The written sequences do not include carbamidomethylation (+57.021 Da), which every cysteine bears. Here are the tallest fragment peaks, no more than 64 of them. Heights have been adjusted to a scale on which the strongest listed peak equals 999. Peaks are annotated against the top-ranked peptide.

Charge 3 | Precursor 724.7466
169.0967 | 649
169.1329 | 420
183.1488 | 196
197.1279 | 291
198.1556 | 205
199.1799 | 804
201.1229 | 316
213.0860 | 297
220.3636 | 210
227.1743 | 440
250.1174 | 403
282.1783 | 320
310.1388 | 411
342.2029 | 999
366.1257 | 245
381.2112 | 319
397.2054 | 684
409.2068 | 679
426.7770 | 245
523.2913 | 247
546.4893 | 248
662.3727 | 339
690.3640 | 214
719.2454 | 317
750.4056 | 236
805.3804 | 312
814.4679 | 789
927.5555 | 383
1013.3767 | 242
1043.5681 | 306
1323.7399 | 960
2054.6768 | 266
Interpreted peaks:
a2: 199.1799
b2: 227.1743
internal PAL: 282.1783
internal PDP: 310.1388
b3: 342.2029
internal PALD: 397.2054
internal VPDP: 409.2068
y12(2+): 662.3727
b7: 750.4056
y7: 814.4679
y8: 927.5555
y12: 1323.7399
Proposed peptide: LIDVPDPVPALDLGQQLQLK
Estimated confidence: 0.90
Could also be: n/a
Mods: none | Mass error: -1.0 ppm | Matched intensity: 54% | Cleavages seen: 6 of 19 | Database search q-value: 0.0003 | Source protein: Homeobox protein cut-like 1 (CUX1, P39880) | Taxon: Homo sapiens

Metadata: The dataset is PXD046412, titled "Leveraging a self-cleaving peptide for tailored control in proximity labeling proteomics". The sample analysed here came from Homo sapiens. Sample details: material: cells; extract: streptavidin pull-down of biotinylated proteins. Enzyme: trypsin. Acquisition instrument: Q Exactive HF. The peak lists were processed by MaxQuant, which moves fragments of known charge to their 1+ m/z.